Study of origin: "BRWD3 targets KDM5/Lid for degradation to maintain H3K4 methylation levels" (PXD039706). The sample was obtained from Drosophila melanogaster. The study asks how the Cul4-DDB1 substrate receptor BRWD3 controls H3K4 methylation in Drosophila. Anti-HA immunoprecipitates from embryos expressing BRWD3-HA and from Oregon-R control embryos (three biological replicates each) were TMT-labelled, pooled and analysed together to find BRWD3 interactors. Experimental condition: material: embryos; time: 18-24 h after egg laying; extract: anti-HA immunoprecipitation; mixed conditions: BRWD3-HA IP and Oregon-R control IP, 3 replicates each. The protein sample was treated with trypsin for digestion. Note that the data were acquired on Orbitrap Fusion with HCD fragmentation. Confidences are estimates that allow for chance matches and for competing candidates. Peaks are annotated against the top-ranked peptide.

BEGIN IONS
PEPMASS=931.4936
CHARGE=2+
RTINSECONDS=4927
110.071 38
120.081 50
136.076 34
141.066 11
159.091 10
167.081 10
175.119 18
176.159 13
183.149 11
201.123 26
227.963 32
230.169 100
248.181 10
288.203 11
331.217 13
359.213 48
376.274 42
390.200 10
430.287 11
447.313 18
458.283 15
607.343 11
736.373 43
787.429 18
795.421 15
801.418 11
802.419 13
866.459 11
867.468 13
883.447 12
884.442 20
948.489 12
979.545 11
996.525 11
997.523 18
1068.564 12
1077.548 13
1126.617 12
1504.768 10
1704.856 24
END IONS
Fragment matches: {"y1 +K[TMT6plex]": 376.274, "y2 +A": 447.313, "y3 +C[Carbamidomethyl]": 607.343, "y5 +ST": 795.421, "y6 +A": 866.459, "y7 +L": 979.545, "y8 +F": 1126.617, "b1 +[TMT6plex]-E": 359.213, "b2 +V": 458.283, "b4 +YD": 736.373, "b5 +F": 883.447, "b6 +L": 996.525, "a1": 331.217, "a2": 430.287, "imm(F)": 120.081, "imm(Y)": 136.076, "whole tag": 230.169, "y6 isotope": 867.468}
Proposed sequence: [TMT6plex]-EVYDFLASTC[Carbamidomethyl]AK[TMT6plex]
Certainty: 0.99
PTMs: a TMT 6/10/11-plex tag on the N-terminus, carbamidomethylation on C10 and a TMT 6/10/11-plex tag on K12
Mass error: +1.6 ppm
Bond coverage: 9 of 11
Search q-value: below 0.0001
Protein: Aconitate hydratase, mitochondrial (mAcon1, Q9VIE8)
Position in protein: 156-167
Organism: Drosophila melanogaster
Precursor neutral mass: 1860.973 Da